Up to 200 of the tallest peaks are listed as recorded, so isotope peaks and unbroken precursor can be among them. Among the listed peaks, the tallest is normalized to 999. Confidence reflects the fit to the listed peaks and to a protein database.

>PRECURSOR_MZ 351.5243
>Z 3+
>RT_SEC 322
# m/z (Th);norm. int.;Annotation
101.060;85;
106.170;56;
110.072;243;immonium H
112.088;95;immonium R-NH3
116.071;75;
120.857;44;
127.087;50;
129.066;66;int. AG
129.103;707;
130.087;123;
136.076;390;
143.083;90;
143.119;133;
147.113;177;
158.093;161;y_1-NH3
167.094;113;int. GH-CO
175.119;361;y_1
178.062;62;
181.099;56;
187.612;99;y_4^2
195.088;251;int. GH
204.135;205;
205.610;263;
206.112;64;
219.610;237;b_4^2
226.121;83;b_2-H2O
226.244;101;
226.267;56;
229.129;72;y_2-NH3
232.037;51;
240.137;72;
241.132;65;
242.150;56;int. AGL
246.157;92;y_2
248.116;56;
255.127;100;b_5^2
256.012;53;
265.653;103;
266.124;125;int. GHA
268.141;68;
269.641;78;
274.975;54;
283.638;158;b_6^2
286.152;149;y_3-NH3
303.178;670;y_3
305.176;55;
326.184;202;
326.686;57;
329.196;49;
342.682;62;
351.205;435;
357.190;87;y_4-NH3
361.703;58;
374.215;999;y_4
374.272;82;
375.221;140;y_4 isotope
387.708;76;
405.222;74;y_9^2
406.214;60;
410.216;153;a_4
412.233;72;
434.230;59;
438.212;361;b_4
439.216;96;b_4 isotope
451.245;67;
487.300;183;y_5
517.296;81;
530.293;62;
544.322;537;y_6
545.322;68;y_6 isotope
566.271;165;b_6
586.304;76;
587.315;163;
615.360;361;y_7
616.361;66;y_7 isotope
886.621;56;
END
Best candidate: DKGHAGLAGAR [99%]
Chemical formula: C43H73N17O14; Matched intensity: 56%; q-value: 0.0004; Source protein: Collagen alpha-2(I) chain (COL1A2, P08123); Residues: 509-519; Precursor neutral mass: 1051.551 Da; Cleavage: one end was not made by the enzyme; Residues whose order the peaks leave open: D1-K2, G3-H4

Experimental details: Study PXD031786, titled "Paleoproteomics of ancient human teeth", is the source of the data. The sample comes from Homo sapiens. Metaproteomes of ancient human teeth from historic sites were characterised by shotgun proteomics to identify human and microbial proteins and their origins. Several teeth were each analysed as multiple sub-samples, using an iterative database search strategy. The sample: material: ancient tooth. The digest was prepared with trypsin. Spectra were acquired on Orbitrap Exploris 480.